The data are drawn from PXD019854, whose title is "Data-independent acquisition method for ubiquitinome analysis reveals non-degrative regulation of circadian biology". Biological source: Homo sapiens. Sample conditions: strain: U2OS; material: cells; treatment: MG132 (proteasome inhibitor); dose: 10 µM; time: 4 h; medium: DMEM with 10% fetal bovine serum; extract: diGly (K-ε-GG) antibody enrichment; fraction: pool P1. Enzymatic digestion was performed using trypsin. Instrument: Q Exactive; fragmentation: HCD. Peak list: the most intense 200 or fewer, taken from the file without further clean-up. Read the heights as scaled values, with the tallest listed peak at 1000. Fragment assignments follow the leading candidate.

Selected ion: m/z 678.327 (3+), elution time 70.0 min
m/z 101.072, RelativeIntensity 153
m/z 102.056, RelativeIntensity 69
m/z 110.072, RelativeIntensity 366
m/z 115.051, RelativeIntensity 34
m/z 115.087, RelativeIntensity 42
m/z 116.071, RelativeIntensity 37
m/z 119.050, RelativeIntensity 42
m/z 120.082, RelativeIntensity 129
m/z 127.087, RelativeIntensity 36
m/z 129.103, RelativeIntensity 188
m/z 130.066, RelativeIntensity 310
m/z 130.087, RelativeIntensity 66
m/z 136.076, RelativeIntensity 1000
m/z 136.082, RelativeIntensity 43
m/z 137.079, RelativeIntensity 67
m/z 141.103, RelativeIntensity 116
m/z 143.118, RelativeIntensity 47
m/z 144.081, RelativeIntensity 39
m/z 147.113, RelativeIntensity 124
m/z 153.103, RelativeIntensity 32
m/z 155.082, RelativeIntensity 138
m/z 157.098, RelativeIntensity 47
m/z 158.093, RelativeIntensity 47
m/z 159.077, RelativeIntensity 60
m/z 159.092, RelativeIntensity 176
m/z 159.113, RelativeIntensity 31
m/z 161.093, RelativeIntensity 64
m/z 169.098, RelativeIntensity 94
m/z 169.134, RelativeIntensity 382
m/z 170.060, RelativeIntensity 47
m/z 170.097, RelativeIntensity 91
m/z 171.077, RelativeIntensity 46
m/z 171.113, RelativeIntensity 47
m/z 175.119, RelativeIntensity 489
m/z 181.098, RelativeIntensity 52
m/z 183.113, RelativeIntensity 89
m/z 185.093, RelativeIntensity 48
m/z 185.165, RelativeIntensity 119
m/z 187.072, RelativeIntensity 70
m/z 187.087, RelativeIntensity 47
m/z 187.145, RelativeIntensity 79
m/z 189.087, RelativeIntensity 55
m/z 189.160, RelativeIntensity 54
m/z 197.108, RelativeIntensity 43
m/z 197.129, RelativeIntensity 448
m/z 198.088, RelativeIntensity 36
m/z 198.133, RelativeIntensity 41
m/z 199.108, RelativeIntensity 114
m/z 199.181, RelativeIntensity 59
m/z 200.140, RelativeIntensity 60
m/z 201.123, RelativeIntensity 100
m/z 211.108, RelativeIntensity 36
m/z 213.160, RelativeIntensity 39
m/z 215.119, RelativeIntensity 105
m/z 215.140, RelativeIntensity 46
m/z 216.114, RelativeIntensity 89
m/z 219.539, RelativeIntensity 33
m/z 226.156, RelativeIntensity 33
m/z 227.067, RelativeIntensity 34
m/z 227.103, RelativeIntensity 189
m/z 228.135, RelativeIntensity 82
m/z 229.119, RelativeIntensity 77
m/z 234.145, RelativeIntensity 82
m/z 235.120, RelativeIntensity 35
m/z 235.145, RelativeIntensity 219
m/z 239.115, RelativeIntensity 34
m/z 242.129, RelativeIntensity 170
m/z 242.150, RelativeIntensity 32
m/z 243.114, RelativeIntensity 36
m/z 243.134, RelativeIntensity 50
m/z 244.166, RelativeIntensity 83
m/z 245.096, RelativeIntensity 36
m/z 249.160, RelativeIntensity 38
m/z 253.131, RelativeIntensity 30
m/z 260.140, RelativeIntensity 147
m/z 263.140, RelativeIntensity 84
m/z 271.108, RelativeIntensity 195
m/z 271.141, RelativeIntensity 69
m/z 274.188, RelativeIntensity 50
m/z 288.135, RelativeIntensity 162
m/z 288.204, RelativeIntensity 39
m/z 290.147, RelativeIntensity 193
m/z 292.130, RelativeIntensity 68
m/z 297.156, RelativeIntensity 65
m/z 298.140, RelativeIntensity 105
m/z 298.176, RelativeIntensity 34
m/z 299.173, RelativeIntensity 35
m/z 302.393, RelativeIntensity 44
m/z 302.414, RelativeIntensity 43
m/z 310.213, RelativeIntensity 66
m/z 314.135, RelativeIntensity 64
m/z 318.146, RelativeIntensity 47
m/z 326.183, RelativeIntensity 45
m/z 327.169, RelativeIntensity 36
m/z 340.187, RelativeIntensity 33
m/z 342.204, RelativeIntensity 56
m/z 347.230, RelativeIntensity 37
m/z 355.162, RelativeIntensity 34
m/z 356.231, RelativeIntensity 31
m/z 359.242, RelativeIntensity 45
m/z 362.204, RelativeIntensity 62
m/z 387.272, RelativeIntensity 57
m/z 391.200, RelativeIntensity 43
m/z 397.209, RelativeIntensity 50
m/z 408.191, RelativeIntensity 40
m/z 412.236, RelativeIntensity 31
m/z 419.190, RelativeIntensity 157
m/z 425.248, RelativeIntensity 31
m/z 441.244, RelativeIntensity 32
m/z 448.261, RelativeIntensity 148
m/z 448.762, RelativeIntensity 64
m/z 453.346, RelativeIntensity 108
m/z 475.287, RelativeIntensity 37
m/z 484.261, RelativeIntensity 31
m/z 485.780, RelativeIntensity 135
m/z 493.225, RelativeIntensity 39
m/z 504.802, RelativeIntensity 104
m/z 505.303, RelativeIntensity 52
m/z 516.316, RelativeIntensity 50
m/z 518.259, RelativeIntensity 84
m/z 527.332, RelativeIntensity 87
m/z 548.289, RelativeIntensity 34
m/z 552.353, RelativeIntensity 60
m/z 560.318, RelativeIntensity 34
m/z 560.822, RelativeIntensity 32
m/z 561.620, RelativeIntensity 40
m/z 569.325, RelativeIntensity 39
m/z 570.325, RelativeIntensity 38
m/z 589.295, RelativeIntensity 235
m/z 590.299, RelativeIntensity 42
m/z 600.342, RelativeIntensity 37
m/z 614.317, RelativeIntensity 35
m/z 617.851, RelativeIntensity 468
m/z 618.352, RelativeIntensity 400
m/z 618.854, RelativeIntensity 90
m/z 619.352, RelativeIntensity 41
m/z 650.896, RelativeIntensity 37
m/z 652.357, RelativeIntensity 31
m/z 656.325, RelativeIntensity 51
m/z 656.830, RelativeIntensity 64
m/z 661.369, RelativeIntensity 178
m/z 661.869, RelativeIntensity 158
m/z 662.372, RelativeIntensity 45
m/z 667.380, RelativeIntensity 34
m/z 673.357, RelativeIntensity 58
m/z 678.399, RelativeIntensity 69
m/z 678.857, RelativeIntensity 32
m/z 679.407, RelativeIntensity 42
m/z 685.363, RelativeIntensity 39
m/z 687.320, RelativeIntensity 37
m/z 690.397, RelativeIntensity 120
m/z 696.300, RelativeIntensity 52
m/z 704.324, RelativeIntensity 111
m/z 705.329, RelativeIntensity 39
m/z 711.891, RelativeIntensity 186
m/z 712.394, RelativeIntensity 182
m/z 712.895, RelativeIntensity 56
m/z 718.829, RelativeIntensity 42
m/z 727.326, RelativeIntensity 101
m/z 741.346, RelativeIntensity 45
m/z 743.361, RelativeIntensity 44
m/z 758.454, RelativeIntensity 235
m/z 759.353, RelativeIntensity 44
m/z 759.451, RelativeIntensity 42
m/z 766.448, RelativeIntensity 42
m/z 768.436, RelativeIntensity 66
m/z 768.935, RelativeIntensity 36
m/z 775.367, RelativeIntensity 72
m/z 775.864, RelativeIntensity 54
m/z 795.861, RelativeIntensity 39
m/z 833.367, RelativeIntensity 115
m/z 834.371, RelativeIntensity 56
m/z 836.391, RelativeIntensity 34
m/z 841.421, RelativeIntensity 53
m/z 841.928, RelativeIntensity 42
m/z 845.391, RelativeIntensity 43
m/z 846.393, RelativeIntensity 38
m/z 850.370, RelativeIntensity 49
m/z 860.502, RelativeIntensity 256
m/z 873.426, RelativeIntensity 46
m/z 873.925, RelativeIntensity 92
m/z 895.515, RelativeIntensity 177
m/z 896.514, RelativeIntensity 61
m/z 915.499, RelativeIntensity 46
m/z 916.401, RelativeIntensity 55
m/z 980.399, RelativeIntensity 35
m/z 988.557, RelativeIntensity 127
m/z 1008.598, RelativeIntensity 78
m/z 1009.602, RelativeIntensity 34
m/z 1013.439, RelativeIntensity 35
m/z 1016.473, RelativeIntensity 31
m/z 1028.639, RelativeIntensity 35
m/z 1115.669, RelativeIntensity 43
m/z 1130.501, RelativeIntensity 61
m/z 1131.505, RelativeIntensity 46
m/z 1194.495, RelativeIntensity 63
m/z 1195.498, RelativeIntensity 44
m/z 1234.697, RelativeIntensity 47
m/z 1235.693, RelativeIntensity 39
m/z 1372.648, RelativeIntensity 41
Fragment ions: y1 175.119, y5 589.295, y2 290.147, imm(W) 159.092, b2 288.135, y3 419.190, a2 260.140, y7 833.367, y6 704.324, y14²⁺+i 873.925, y4 518.259, y12²⁺ 775.367, imm(E) 102.056, b10-H2O²⁺+i 656.830, y10 1194.495, y10-CH4SO 1130.501, y7+i 834.371, y8-CH4SO 916.401, y12²⁺+i 775.864, y14-CH4SO²⁺ 841.421, b10-H2O²⁺ 656.325, y1-NH3 158.093, y10-CH4SO+i 1131.505, y14²⁺ 873.426, y12-CH4SO²⁺ 743.361, y10+i 1195.498, y11²⁺ 718.829, y5+i 590.299, y14-CH4SO²⁺+i 841.928, y11-CH4SO 1372.648, y6+i 705.329, y8 980.399, b4 484.261
Peptide call: WTPVIK(+114.04)DVM(+15.99)EDAVEDR
Est. probability: 99%
Modified residues: a diglycine remnant of ubiquitin on K6 and oxidation on M9 | Chemical formula: C87H137N23O31S | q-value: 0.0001 | Protein: Syntaxin-binding protein 2 (STXBP2, Q15833) | Residues: 475-490 | Measured neutral mass: 2031.959 Da | Order not shown by the fragments: W1-T2, P3-V4, D7-V8